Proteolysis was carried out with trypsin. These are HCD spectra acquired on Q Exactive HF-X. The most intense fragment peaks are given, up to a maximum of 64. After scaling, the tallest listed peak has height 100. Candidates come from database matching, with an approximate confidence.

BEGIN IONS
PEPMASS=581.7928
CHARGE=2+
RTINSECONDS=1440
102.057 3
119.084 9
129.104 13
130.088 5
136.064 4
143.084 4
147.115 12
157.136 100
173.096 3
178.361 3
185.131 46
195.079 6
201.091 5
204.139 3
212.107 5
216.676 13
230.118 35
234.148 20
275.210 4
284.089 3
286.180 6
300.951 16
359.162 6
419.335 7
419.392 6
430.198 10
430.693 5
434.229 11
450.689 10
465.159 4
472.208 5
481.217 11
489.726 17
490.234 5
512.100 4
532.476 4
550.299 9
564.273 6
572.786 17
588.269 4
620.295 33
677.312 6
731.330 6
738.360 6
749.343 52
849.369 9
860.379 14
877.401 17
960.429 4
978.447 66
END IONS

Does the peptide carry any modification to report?
Nope.

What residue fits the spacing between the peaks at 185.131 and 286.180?
It works out to 101.049, which fits threonine (T) (residue mass 101.048).

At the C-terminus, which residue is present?
Lysine (K)

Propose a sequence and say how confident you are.
AITQEGEAESK
Assignment confidence: almost certain, 99%
Close rivals: n/a

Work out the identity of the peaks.
Imm-E: 102.057
y1-H2O+: 129.104
y1-NH3+: 130.088
y1+: 147.115
a2+: 157.136
b2+: 185.131
int EA: 201.091
int TQ-H2O: 212.107
int TQ: 230.118
y2+: 234.148
b3+: 286.180
int TQE: 359.162
y8-H2O++: 430.198
y8-NH3++: 430.693
y4+: 434.229
y9-NH3++: 481.217
y9++: 489.726
prec-H2O++: 572.786
y6+: 620.295
y7-H2O+: 731.330
y7+: 749.343
y8-NH3+: 860.379
y8+: 877.401
y9-H2O+: 960.429
y9+: 978.447

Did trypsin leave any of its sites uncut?
It has none.